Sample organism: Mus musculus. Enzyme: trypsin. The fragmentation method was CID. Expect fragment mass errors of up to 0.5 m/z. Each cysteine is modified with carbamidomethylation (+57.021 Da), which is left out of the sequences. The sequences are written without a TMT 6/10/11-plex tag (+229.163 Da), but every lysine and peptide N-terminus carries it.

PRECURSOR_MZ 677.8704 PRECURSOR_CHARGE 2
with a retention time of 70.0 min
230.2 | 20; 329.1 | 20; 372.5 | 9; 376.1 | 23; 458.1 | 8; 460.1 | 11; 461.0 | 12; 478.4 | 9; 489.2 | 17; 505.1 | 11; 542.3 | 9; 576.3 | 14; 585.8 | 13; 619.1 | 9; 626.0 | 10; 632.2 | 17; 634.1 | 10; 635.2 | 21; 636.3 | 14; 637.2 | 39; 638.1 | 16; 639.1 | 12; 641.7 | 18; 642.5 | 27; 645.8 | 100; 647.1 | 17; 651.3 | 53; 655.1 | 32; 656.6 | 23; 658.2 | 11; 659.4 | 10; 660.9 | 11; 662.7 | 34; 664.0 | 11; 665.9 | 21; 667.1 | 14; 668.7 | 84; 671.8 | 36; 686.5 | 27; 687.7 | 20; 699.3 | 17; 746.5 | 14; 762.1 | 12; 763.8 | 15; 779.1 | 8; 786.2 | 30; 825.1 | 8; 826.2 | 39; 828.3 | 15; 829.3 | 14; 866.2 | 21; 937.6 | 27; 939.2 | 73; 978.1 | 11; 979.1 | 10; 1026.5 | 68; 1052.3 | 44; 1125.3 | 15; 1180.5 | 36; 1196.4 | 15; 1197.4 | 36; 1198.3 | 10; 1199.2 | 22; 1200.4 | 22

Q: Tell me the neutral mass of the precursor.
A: That works out to 1353.726 Da: (m/z − 1.00728) × 2.

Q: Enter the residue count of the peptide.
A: 9 residues.

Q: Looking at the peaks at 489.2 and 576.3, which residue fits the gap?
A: Peak-to-peak difference 87.1; matches serine (S), residue mass 87.0.

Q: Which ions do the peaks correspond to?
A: 779.1 is y6 | 866.2 is y7 +S | 1026.5 is y8 +C | 329.1 is b1 +V | 489.2 is b2 +C | 576.3 is b3 +S | 826.2 is b5 +SY | 939.2 is b6 +L | 1052.3 is b7 +L | 1180.5 is b8 +Q | 461.0 is a2 | 668.7 is precursor-H2O++

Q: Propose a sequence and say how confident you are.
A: VCSSYLLQR (high, 99%)

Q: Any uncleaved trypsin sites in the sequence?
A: No.

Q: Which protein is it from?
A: Kinase non-catalytic C-lobe domain-containing protein 1 (Kndc1, Q0KK55), residues 591 to 599.

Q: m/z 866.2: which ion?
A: The peak at m/z 866.2 is y7: the last 7 residues (SSYLLQR), charge 1+.